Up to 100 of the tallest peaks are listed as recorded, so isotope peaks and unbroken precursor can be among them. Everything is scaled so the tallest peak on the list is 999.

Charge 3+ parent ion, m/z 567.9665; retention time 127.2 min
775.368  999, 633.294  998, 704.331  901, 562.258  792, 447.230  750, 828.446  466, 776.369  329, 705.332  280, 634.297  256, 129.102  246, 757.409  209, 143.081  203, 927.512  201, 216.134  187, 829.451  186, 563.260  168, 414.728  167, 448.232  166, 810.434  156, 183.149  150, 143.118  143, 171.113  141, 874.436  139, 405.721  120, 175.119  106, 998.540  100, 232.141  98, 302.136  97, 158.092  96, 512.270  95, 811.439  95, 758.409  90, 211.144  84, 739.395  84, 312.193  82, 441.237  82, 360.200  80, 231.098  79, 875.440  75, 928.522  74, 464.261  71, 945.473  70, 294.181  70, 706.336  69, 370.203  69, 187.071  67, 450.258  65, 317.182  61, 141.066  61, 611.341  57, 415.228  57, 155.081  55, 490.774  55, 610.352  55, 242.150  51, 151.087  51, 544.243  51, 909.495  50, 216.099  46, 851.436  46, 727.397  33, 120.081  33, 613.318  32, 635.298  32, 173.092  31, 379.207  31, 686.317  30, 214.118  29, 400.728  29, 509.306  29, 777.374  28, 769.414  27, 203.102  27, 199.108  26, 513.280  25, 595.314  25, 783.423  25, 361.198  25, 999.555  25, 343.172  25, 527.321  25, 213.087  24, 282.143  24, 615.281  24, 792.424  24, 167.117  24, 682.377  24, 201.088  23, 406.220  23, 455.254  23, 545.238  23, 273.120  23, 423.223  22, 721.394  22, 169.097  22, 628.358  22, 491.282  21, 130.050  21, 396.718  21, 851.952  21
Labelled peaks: y1 = 175.119; y2 = 232.141; y3 = 360.200; y4 = 447.230; y5 = 562.258; y6 = 633.294; y7 = 704.331; y8 = 775.368; y9 = 874.436; y10 = 945.473; b2 = 216.134; b3 = 317.182; b5 = 527.321; b7 = 757.409; b7++ = 379.207; b8 = 828.446; b8++ = 414.728; b9 = 927.512; b9++ = 464.261; y1-NH3 = 158.092; y3-NH3 = 343.172; y5-H2O = 544.243; y5-NH3++ = 273.120; y6-H2O = 615.281; y7-H2O = 686.317; b2-NH3 = 199.108; b5-H2O = 509.306; b6-H2O = 610.352; b6-NH3 = 611.341; b7-H2O = 739.395; b7-H2O++ = 370.203; b8-H2O = 810.434; b8-H2O++ = 405.721; b9-H2O = 909.495; b9-H2O++ = 455.254; b10-H2O++ = 490.774; p++ = 851.436; internal AA = 143.081; internal AV-CO = 143.118; internal AV = 171.113; internal EA-CO = 173.092; internal PL-CO = 183.149; internal AD = 187.071; internal EA = 201.088; internal TE-CO = 203.102; internal PL = 211.144; internal TE-H2O = 213.087; internal AAA = 214.118; internal SQ = 216.099; internal TE = 231.098; internal AVA = 242.150; internal TPL-H2O = 294.181; internal TEA = 302.136; internal TPL = 312.193; internal PLTE = 441.237; internal PLTEA = 512.270; b8-H2O++ 13C = 406.220; b8++ 13C = 415.228; y4 13C = 448.232; y5 13C = 563.260; y6 13C = 634.297; y6 13C2 = 635.298; y7 13C = 705.332; y7 13C2 = 706.336; b7 13C = 758.409; y8 13C = 776.369; y8 13C2 = 777.374; b8-H2O 13C = 811.439; b8 13C = 829.451; y9 13C = 875.440; b9 13C = 928.522
Suggested sequence: SKTPLTEAVAAADSQGR [very high, 99%]
Mods: none; Theoretical neutral mass: 1700.8693 Da; Precursor error: +4.9 ppm; Explained intensity: 90%; Bond coverage: 13 of 16; Measured neutral mass: 1700.878 Da; Order taken from the database: S1-K2, P4-L5, T6-E7

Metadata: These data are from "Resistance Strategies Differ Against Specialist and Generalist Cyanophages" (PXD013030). The sample: organism: Synechococcus; treatment: cyanophage infection. The protease here was trypsin. Recorded with HCD fragmentation (instrument: Q Exactive).